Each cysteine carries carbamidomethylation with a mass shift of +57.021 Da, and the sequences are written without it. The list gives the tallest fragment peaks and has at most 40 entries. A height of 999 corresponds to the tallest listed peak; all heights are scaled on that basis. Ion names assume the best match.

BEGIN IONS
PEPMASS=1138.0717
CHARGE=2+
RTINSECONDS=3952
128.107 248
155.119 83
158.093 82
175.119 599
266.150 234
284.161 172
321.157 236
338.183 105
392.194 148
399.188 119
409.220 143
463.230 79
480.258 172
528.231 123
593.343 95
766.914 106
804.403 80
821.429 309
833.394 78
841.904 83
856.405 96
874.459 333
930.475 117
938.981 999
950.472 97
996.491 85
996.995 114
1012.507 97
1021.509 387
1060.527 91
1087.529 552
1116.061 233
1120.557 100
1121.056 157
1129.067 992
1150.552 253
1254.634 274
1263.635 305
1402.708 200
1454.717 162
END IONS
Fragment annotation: 175.119 y1 +R; 338.183 y2 +Y; 409.220 y3 +A; 480.258 y4 +A; 593.343 y5 +L; 821.429 y7 +NN; 950.472 y8 +E; 1021.509 y9 +A; 1150.552 y10 +E; 1263.635 y11 +L; 766.914 y13++ +LR; 874.459 y15++ +TN; 938.981 y16++ +E; 996.491 y17++ +D; 1060.527 y18++ +Q; 284.161 b2 +[+42.0106]-LQ; 399.188 b3 +D; 528.231 b4 +E; 856.405 b7 +TNL; 1012.507 b8 +R; 1254.634 b10 +LE; 1454.717 b12 +AE; 841.904 b14++ +NN; 158.093 y1-NH3; 321.157 y2-NH3; 392.194 y3-NH3; 463.230 y4-NH3; 804.403 y7-NH3; 1402.708 y12-NH3; 930.475 y16-NH3++; 266.150 b2-H2O; 833.394 b14-NH3++; 128.107 a1; 1129.067 parent-H2O++; 996.995 y17++ iso1
ID: [+42.0106]-LQDETNLRLEAENNLAAYR (prob. 99%)
Elemental formula: C96H155N29O35
Mass error: +2.1 ppm
Share of listed intensity explained: 87%
Bond coverage: 16 of 18
From protein: Glial fibrillary acidic protein (GFAP, P14136)
Taxon: Homo sapiens
Observed mass: 2274.129 Da
Order not shown by the fragments: T5-N6

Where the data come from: The sample was taken from Homo sapiens. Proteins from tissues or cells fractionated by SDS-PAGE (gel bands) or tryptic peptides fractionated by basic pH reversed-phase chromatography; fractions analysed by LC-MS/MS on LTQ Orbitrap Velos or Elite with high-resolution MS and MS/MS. The sample: clinical group: histologically normal; time: adult; material: spinal cord; extract: SDS-PAGE gel protein fractionation; method: gel fractionation, LTQ Orbitrap Elite; fraction: 16. Protein cleavage by trypsin. Fragmentation by HCD.